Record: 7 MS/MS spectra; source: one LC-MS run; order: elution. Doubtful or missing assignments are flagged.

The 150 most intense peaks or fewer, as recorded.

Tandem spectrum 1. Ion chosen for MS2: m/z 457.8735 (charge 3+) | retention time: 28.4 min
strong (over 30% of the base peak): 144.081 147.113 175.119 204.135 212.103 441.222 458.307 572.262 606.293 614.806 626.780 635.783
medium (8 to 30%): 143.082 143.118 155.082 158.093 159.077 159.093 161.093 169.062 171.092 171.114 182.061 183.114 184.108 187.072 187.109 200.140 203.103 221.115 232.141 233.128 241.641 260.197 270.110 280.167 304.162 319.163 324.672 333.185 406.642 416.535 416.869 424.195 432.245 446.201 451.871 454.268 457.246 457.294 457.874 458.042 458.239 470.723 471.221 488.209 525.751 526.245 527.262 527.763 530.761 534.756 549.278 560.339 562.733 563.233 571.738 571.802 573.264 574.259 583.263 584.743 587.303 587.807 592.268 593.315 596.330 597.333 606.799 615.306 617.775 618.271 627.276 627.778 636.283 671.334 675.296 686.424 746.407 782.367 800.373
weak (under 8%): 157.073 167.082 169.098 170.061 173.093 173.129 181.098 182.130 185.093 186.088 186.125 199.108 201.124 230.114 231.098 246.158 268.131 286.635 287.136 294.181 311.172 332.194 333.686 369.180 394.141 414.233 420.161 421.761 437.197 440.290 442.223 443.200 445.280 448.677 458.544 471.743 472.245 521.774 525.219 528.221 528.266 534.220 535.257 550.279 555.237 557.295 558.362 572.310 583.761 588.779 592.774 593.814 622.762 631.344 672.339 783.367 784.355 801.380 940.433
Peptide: TSDNAVADKIDGK plus a calcium ion in place of two protons (+37.947 Da), site not determined
How sure: good
From protein: Flagellar associated protein (CHLRE_02g081050v5, A0A2K3E0J7)
Explained peaks: {"147.113": "y_1", "204.135": "y_2", "319.163": "y_3", "432.245": "y_4", "560.339": "y_5", "784.355": "y_7", "534.756": "y_10++", "592.268": "y_11++", "635.783": "y_12++", "424.195": "y_12+++", "584.743": "b_11++", "186.125": "y_2-H2O", "187.109": "y_2-NH3", "414.233": "y_4-H2O", "525.751": "y_10-H2O++", "526.245": "y_10-NH3++", "583.263": "y_11-H2O++", "626.780": "y_12-H2O++", "161.093": "a_2", "451.871": "prec-H2O+++", "457.874": "prec+++", "535.257": "y_10++ isotope", "583.761": "y_11-H2O++ isotope", "592.774": "y_11++ isotope", "627.276": "y_12-H2O++ isotope", "627.778": "y_12-H2O++ 2nd isotope", "636.283": "y_12++ isotope"}

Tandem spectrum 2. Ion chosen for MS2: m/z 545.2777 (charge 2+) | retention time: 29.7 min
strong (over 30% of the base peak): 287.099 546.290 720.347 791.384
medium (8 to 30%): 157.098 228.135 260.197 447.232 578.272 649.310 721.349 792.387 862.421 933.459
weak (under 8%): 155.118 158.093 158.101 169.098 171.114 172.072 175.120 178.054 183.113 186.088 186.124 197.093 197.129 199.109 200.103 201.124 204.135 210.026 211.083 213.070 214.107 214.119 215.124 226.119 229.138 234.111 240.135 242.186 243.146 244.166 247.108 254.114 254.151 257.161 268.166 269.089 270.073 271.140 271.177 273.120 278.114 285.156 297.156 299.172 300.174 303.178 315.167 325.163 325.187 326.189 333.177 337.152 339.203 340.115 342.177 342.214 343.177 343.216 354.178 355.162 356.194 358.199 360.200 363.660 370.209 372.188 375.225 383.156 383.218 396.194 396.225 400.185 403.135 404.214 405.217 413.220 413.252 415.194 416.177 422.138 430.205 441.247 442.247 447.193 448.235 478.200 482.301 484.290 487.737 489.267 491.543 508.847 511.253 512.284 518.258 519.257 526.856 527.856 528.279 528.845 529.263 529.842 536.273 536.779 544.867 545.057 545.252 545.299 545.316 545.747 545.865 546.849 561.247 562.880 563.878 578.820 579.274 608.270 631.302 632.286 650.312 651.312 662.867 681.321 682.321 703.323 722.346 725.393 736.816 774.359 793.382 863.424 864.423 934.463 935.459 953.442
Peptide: GVAAAAAMSGGAR
How sure: firm
Formula: C43H76N16O15S; Calculated mass: 1088.5397 Da; From protein: galactinol--sucrose galactosyltransferase (CHLRE_16g666334v5, A0A2K3CTW5)
Explained peaks: {"175.120": "y_1", "303.178": "y_3", "360.200": "y_4", "447.232": "y_5", "578.272": "y_6", "649.310": "y_7", "720.347": "y_8", "791.384": "y_9", "396.194": "y_9++", "862.421": "y_10", "933.459": "y_11", "157.098": "b_2", "228.135": "b_3", "299.172": "b_4", "370.209": "b_5", "441.247": "b_6", "512.284": "b_7", "158.093": "y_1-NH3", "430.205": "y_5-NH3", "561.247": "y_6-NH3", "631.302": "y_7-H2O", "632.286": "y_7-NH3", "703.323": "y_8-NH3", "774.359": "y_9-NH3", "271.177": "a_4", "342.214": "a_5", "413.252": "a_6", "484.290": "a_7", "536.273": "prec-H2O++", "171.114": "int(VA)", "186.088": "int(GGA)", "214.119": "int(AAA)", "273.120": "int(SGGA)", "285.156": "int(AAAA)", "158.101": "b_2 isotope", "215.124": "int(AAA) isotope", "229.138": "b_3 isotope", "300.174": "b_4 isotope", "343.216": "a_5 isotope", "442.247": "b_6 isotope", "448.235": "y_5 isotope", "536.779": "prec-H2O++ isotope", "579.274": "y_6 isotope", "650.312": "y_7 isotope", "651.312": "y_7 2nd isotope", "721.349": "y_8 isotope", "792.387": "y_9 isotope", "863.424": "y_10 isotope", "864.423": "y_10 2nd isotope", "934.463": "y_11 isotope", "935.459": "y_11 2nd isotope"}

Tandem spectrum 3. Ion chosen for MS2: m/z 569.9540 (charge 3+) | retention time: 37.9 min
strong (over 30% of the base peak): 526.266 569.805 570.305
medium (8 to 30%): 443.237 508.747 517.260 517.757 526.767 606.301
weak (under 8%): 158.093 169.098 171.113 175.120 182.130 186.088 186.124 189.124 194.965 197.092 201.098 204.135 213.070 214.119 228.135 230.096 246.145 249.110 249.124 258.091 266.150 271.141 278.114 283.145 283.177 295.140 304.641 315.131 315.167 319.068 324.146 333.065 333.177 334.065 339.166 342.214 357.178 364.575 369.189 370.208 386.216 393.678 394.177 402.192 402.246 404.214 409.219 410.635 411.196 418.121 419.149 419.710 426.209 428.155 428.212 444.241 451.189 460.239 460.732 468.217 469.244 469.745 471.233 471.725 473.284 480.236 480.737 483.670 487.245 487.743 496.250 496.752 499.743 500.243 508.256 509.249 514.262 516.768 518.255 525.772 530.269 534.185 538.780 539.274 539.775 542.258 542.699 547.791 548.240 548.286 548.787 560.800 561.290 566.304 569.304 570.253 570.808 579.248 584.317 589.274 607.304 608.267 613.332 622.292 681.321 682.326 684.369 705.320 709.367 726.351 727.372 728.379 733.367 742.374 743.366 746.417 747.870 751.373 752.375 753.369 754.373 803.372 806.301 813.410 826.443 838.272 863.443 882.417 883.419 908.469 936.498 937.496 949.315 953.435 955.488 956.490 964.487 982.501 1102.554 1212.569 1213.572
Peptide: AAAPK[+57.0215]SSGVEFYGPNR
How sure: fair
Explained peaks: {"175.120": "y_1", "386.216": "y_3", "443.237": "y_4", "606.301": "y_5", "753.369": "y_6", "882.417": "y_7", "1212.569": "y_11", "747.870": "y_13++", "214.119": "b_3", "727.372": "b_8", "826.443": "b_9", "955.488": "b_10", "1102.554": "b_11", "158.093": "y_1-NH3", "369.189": "y_3-NH3", "426.209": "y_4-NH3", "589.274": "y_5-NH3", "295.140": "y_5-NH3++", "709.367": "b_8-H2O", "469.244": "b_10-H2O++", "186.124": "a_3", "370.208": "int(PK[+57.0215]S)", "514.262": "int(PK[+57.0215]SSG)", "613.332": "int(PK[+57.0215]SSGV)", "444.241": "y_4 isotope", "469.745": "b_10-H2O++ isotope", "607.304": "y_5 isotope", "728.379": "b_8 isotope", "754.373": "y_6 isotope", "883.419": "y_7 isotope", "956.490": "b_10 isotope", "1213.572": "y_11 isotope"}

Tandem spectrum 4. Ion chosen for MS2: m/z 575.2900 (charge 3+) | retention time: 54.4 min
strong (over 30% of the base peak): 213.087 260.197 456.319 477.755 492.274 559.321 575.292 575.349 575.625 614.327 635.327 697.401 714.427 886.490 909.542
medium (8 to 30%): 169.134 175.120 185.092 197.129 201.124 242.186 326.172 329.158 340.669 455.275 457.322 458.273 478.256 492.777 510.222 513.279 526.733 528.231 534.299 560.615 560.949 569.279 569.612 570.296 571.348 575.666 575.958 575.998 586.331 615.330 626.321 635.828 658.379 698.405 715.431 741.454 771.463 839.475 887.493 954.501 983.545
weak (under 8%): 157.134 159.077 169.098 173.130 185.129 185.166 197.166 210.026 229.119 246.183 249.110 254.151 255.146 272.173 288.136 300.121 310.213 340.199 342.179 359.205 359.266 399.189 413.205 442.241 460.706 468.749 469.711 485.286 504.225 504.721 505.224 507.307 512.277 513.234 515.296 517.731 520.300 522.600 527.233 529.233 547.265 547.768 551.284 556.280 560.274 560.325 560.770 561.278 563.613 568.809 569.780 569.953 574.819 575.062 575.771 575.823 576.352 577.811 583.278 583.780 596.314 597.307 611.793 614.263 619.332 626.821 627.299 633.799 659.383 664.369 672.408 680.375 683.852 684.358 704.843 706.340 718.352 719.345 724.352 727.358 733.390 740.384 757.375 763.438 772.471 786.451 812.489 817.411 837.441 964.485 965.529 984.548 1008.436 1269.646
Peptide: GTLLEKEENITVSPR, carrying a calcium ion in place of two protons (+37.947 Da) at an undetermined site
How sure: tentative
Explained peaks: {"175.120": "y_1", "272.173": "y_2", "359.205": "y_3", "458.273": "y_4", "559.321": "y_5", "672.408": "y_6", "786.451": "y_7", "522.600": "y_13+++", "556.280": "y_14+++", "159.077": "b_2", "469.711": "b_8++", "526.733": "b_9++", "583.278": "b_10++", "633.799": "b_11++", "255.146": "y_2-NH3", "342.179": "y_3-NH3", "718.352": "y_12-NH3++", "254.151": "b_3-H2O", "460.706": "b_8-H2O++", "517.731": "b_9-H2O++", "575.292": "prec+++", "527.233": "b_9++ isotope", "560.325": "y_5 isotope", "575.625": "prec+++ isotope", "583.780": "b_10++ isotope"}

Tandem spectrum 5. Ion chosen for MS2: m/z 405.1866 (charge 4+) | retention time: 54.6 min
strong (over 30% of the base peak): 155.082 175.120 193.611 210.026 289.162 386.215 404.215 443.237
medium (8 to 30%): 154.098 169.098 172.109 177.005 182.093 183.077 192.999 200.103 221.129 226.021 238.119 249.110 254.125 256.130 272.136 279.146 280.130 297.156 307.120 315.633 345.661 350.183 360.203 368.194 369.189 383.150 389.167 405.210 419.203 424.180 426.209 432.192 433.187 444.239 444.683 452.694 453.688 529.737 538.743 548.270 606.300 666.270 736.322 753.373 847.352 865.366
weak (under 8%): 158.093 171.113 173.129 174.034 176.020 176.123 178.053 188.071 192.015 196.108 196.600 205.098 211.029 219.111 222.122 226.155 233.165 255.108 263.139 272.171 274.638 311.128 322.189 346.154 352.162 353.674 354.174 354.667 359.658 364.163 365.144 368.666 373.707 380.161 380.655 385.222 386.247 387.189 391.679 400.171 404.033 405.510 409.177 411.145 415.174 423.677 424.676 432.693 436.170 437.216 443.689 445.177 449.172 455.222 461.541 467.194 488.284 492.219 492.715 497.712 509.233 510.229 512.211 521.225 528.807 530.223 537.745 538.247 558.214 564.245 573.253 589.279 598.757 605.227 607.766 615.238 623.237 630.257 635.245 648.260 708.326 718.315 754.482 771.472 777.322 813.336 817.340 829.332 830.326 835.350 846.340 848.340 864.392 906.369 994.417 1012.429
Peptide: QAPASSGIEFYGPNR plus an aluminium ion in place of three protons (+23.958 Da), site not determined
How sure: good
From protein: Chlorophyll a-b binding protein, chloroplastic (LhcII-1.3, Q93WL4)
Explained peaks: {"175.120": "y_1", "289.162": "y_2", "386.215": "y_3", "193.611": "y_3++", "443.237": "y_4", "222.122": "y_4++", "606.300": "y_5", "753.373": "y_6", "906.369": "y_7", "453.688": "y_7++", "510.229": "y_8++", "538.743": "y_9++", "200.103": "b_2", "297.156": "b_3", "368.194": "b_4", "455.222": "b_5", "865.366": "b_9", "1012.429": "b_10", "158.093": "y_1-NH3", "272.136": "y_2-NH3", "369.189": "y_3-NH3", "426.209": "y_4-NH3", "589.279": "y_5-NH3", "444.683": "y_7-H2O++", "445.177": "y_7-NH3++", "529.737": "y_9-H2O++", "573.253": "y_10-H2O++", "182.093": "b_2-H2O", "183.077": "b_2-NH3", "279.146": "b_3-H2O", "280.130": "b_3-NH3", "350.183": "b_4-H2O", "437.216": "b_5-H2O", "847.352": "b_9-H2O", "848.340": "b_9-NH3", "994.417": "b_10-H2O", "172.109": "a_2", "155.082": "int(GP)", "169.098": "int(AP)", "171.113": "int(GI)", "238.119": "int(PAS-H2O)", "256.130": "int(PAS)", "411.145": "int(SGIE[+23.9581])", "176.123": "y_1 isotope", "444.239": "y_4 isotope"}

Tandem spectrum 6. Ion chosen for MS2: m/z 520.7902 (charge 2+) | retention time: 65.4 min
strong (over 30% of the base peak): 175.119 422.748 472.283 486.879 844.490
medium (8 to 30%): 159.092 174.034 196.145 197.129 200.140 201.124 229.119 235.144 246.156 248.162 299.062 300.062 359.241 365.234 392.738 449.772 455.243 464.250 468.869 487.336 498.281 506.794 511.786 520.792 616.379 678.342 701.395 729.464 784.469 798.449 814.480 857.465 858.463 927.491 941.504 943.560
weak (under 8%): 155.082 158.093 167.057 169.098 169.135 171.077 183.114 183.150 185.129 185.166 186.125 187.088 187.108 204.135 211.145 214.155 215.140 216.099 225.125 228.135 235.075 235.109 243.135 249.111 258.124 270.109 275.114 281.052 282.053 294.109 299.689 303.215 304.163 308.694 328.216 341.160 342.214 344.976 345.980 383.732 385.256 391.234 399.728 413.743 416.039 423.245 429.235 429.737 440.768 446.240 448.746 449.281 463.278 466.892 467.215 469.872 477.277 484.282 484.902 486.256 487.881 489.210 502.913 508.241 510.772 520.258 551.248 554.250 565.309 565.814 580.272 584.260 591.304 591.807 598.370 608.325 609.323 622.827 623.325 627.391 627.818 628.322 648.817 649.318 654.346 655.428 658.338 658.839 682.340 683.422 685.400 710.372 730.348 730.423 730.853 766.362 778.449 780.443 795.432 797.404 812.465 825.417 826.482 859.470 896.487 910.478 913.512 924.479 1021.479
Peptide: D[-18.0106]VDLEKIAR
How sure: good
Formula: C45H77N13O15; Calculated mass: 1039.5662 Da; From protein: AAA+ ATPase domain-containing protein (CHLRE_12g485800v5, A8IL08)
Explained peaks: {"175.119": "y_1", "246.156": "y_2", "359.241": "y_3", "487.336": "y_4", "616.379": "y_5", "308.694": "y_5++", "729.464": "y_6", "365.234": "y_6++", "844.490": "y_7", "422.748": "y_7++", "943.560": "y_8", "472.283": "y_8++", "554.250": "b_5", "682.340": "b_6", "795.432": "b_7", "158.093": "y_1-NH3", "342.214": "y_3-NH3", "598.370": "y_5-H2O", "299.689": "y_5-H2O++", "826.482": "y_7-H2O", "413.743": "y_7-H2O++", "463.278": "y_8-H2O++", "294.109": "b_3-H2O", "169.098": "a_2", "654.346": "a_6", "511.786": "prec-H2O++", "520.792": "prec++", "486.256": "int(DLEK)"}

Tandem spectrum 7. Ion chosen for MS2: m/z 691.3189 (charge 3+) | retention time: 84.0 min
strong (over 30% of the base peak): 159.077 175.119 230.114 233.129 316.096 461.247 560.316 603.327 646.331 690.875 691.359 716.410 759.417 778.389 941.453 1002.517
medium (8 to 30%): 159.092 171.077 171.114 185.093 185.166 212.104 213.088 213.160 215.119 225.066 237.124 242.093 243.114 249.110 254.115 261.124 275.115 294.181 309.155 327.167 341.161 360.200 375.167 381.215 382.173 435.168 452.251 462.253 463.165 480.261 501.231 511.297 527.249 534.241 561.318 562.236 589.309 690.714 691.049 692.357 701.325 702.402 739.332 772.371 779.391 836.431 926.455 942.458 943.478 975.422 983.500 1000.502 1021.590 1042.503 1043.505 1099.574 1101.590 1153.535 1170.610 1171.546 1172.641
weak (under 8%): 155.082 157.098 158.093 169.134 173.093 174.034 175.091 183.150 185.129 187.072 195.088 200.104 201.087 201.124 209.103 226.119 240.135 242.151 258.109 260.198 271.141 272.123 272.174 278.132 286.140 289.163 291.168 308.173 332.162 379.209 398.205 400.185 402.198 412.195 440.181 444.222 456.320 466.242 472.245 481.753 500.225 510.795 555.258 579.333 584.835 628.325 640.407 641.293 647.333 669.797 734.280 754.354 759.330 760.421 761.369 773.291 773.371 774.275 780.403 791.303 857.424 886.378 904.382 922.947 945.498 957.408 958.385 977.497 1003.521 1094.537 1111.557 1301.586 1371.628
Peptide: [+42.0106]-AFNPTQAEETYSMVTANR
How sure: fair
Explained peaks: {"175.119": "y_1", "289.163": "y_2", "360.200": "y_3", "461.247": "y_4", "560.316": "y_5", "778.389": "y_7", "941.453": "y_8", "1042.503": "y_9", "1171.546": "y_10", "1371.628": "y_12", "261.124": "b_2", "375.167": "b_3", "701.325": "b_6", "772.371": "b_7", "158.093": "y_1-NH3", "444.222": "y_4-NH3", "761.369": "y_7-NH3", "1153.535": "y_10-H2O", "243.114": "b_2-H2O", "555.258": "b_5-H2O", "754.354": "b_7-H2O", "233.129": "a_2", "309.155": "int(PTQ-H2O)", "327.167": "int(PTQ)", "332.162": "int(MVT)", "398.205": "int(PTQA)", "527.249": "int(PTQAE)", "462.253": "y_4 isotope", "561.318": "y_5 isotope", "773.371": "b_7 isotope", "779.391": "y_7 isotope", "942.458": "y_8 isotope", "1043.505": "y_9 isotope"}

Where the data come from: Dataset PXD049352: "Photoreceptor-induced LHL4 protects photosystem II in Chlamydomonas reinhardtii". Material from Chlamydomonas reinhardtii was analysed. The study examines how the LHC-like protein LHL4, induced by UV-B and blue light photoreceptor signalling in Chlamydomonas reinhardtii, protects photosystem II under light stress. Crosslinking mass spectrometry was applied to LHL4-containing blue native gel bands from thylakoids to map its interaction with monomeric photosystem II core complexes. Peptides were generated by digestion with trypsin. Spectra from Orbitrap Exploris 480.